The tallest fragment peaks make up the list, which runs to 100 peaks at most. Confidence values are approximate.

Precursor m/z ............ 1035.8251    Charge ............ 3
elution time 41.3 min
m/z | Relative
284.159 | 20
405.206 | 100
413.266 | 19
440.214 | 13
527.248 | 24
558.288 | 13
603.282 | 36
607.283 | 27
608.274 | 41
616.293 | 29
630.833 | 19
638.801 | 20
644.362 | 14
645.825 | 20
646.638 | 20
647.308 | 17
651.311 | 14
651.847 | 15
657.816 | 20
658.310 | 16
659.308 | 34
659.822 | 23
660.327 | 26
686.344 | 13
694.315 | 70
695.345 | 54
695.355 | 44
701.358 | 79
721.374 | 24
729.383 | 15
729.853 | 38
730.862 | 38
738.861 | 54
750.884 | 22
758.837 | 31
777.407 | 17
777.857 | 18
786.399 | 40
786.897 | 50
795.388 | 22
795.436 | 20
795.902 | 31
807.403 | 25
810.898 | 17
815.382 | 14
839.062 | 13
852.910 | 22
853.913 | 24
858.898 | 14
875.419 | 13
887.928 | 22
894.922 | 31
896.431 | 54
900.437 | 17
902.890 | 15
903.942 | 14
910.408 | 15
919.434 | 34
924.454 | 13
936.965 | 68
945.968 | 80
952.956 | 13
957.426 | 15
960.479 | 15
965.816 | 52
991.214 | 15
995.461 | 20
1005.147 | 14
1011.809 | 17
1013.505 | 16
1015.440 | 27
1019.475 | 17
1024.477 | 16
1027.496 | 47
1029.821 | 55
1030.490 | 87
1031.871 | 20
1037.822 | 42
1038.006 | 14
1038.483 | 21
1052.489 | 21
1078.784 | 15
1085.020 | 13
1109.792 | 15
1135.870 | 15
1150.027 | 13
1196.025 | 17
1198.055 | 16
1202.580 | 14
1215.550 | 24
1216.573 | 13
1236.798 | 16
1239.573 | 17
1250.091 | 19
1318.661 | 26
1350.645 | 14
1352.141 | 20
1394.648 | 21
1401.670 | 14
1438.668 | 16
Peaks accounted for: y4 (405.206); y6 (607.283); y7 (694.315); y8 (807.403); y10 (995.461); y11 (1052.489); y12 (1215.550); y12++ (608.274); y13++ (657.816); y15++ (758.837); y16++ (815.382); y17++ (858.898); b6 (701.358); b8 (919.434); b11++ (603.282); b12 (1318.661); b12++ (659.822); b13++ (695.345); b14++ (738.861); b16++ (852.910); b17++ (896.431); b18++ (945.968); b19++ (1027.496); b22++ (1150.027); b24++ (1250.091); b27++ (1394.648); y22-H2O++ (1085.020); b12-NH3++ (651.311); b13-H2O++ (686.344); b14-H2O++ (729.853); b15-H2O++ (786.399); b15-NH3++ (786.897); b17-NH3++ (887.928); b18-H2O++ (936.965); b23-NH3++ (1198.055); parent-H2O+++ (1029.821); b12++ iso1 (660.327)
Potential peptides:
- LKEQMASMTANIASLN[Deamidated]SVYGGMLSAMSNKG | 95%
Chemical formula: C129H217N35O45S4
Calculated monoisotopic mass: 3104.4651 Da
Cleavages seen: 17 of 29
Neutral mass: 3104.453 Da

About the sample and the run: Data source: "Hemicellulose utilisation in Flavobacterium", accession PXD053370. In terms of species, the sample is from Flavobacterium sp. F52. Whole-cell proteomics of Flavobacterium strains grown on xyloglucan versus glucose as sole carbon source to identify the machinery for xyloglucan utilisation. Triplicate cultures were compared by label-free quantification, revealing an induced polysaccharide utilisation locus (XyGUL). The sample: strain: DSM2064 (UW101); material: whole cells; medium: minimal A medium with xyloglucan. The proteins had been digested by trypsin. Source instrument: Orbitrap Fusion.